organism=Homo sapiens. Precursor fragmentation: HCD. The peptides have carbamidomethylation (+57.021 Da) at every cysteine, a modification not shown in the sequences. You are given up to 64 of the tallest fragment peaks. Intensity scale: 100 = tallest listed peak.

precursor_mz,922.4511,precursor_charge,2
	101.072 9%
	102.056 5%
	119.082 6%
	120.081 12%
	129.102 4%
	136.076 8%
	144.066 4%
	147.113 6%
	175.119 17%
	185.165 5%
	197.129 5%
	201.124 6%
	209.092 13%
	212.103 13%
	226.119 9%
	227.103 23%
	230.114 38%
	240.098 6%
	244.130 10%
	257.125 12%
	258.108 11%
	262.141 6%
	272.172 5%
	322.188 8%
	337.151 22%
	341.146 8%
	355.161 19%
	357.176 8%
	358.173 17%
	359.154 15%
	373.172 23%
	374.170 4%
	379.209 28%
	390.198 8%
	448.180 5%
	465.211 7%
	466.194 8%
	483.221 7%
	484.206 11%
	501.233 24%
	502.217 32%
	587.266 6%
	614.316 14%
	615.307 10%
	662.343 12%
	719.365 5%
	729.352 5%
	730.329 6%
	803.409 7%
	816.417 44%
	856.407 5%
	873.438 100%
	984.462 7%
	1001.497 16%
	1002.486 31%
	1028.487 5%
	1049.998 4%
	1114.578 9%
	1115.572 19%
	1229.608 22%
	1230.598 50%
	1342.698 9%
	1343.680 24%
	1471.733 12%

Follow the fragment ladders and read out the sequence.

The precursor ion at m/z 922.4511 carries charge 2+, so its neutral mass is 1842.888 Da.

y series from the C-terminal end, starting value H2O + H+ (19.018):
y1 175.119: +156.101 = R
y2 322.188: +147.069 = F
y3 379.209: +57.021 = G
y5 662.343: +283.134 = a gap, perhaps P + W
y6 719.365: +57.022 = G
y7 816.417: +97.052 = P
y8 873.438: +57.021 = G
y9 1001.497: +128.059 = Q
y10 1114.578: +113.081 = L/I
y11 1229.608: +115.030 = D
y12 1342.698: +113.090 = L/I
Difference between MH+ and the last y ion: 501.20 = a gap, not read here

b series, read from the N-terminus, beginning at a proton (1.007):
b 374.170: +373.163 = a gap, not read here
b 615.307: +241.137 = a gap, perhaps L/I + Q

Between the cleavages of b 374.170 and y 1342.698, by the precursor mass: 128.03 = Q

These singly charged ions give only part of the sequence: [gap 373.163]QLDLQGPG[gap 283.134]GFR. Leu and Ile weigh the same, so both are written L.

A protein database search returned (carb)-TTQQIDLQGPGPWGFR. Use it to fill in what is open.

373.163 = (carb)-TTQ (calculated 373.160)
283.134 = PW (calculated 283.132)
The whole peptide comes to 1842.901 Da, against 1842.888 measured.

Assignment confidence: good
Fragment assignments:
y1: 175.12
y2: 322.19
y3: 379.21
y5: 662.34
y6: 719.37
y7: 816.42
y8: 873.44
y9: 1001.50
y10: 1114.58
y11: 1229.61
y12: 1342.70
b3: 374.17
b5: 615.31
y8-17: 856.41
y9-17: 984.46
int(GPG): 212.10
int(QID): 357.18
int(TQQ): 358.17
imm. Q: 101.07
imm. F: 120.08